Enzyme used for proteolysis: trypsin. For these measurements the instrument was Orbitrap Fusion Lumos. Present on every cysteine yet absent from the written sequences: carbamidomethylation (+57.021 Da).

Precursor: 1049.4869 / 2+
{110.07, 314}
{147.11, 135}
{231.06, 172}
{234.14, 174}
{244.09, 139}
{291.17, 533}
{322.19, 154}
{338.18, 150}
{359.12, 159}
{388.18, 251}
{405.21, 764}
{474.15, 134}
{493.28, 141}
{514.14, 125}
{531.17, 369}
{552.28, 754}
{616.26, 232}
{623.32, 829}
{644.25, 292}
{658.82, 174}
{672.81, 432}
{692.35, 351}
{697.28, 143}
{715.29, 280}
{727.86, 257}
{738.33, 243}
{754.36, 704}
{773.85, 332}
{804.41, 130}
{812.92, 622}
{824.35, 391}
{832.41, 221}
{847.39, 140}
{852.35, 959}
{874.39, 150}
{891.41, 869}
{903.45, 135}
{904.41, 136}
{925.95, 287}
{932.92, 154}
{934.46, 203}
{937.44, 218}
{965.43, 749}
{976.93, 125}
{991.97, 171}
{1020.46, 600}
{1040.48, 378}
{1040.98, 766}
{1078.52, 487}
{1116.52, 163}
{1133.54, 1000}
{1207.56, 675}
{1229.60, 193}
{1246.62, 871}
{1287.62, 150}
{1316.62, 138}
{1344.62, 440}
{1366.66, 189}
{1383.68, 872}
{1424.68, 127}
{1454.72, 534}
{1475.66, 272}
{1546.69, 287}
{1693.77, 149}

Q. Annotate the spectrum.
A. 147.11 y1; 234.14 y2; 291.17 y3; 405.21 y4; 552.28 y5; 623.32 y6; 754.36 y7; 891.41 y8; 1020.46 y9; 1133.54 y10; 1246.62 y11; 1383.68 y12; 692.35 y12^2+; 1454.72 y13; 727.86 y13^2+; 812.92 y15^2+; 934.46 y17^2+; 991.97 y18^2+; 231.06 b2; 359.12 b3; 474.15 b4; 531.17 b5; 644.25 b6; 715.29 b7; 852.35 b8; 965.43 b9; 1078.52 b10; 1207.56 b11; 1344.62 b12; 672.81 b12^2+; 1475.66 b13; 738.33 b13^2+; 1546.69 b14; 773.85 b14^2+; 1693.77 b15; 847.39 b15^2+; 904.41 b16^2+; 932.92 b17^2+; 388.18 y4-NH3; 874.39 y8-NH3; 1116.52 y10-NH3; 1229.60 y11-NH3; 1366.66 y12-NH3; 804.41 y15-NH3^2+; 925.95 y17-NH3^2+; 514.14 b5-NH3; 697.28 b7-H2O; 616.26 a6; 824.35 a8; 937.44 a9; 1316.62 a12; 1040.48 parent-H2O^2+; 1040.98 parent-NH3^2+; 244.09 DQ internal; 322.19 LAH internal; 493.28 HLLE internal; 110.07 H immonium

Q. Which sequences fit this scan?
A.
1. DDQDGLAHLLEHMAFNGSK: 0.99

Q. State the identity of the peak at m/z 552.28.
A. Ion: y5. m/z: 552.28. Corresponds to the last 5 residues (FNGSK), charge 1+.

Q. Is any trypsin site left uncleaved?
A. No site was missed.

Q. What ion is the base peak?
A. The peak at m/z 1133.54 is y10: the last 10 residues (LEHMAFNGSK), charge 1+.